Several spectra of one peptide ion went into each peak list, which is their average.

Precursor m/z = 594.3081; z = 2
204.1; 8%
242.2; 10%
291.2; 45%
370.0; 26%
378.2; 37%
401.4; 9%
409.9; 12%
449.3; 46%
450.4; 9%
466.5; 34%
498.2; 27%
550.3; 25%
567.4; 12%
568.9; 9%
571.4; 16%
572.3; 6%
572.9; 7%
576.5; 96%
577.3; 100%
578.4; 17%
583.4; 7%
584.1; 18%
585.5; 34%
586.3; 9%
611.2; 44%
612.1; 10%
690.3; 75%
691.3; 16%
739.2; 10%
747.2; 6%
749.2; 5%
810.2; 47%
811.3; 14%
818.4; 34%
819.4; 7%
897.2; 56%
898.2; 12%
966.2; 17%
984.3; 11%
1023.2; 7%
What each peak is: 204.1 [y2]; 291.2 [y3]; 370.0 [b3]; 378.2 [y4]; 409.9 [y8++]; 449.3 [y5]; 450.4 [y5 isotope]; 466.5 [y9++]; 498.2 [b4]; 577.3 [y6]; 578.4 [y6 isotope]; 583.4 [a5]; 585.5 [prec-H2O++]; 611.2 [b5]; 612.1 [b5 isotope]; 690.3 [y7]; 691.3 [y7 isotope]; 739.2 [b6]; 810.2 [b7]; 811.3 [b7 isotope]; 818.4 [y8]; 819.4 [y8 isotope]; 897.2 [b8]; 898.2 [b8 isotope]; 984.3 [b9]; 1023.2 [b10-H2O]
What it could be:
1. C(+39.99)LLQIQASSGK (0.99)
Modified residues: cyclised carbamidomethylation on C1 | Monoisotopic mass: 1186.6016 Da | Matched intensity: 75% | Taxon: Rattus norvegicus | Order not fixed by the main ion series: C1-L2, G10-K11

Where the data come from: The sample comes from Rattus norvegicus. Tandem mass spectra were obtained by CID. Expect fragment mass errors of up to 0.5 m/z.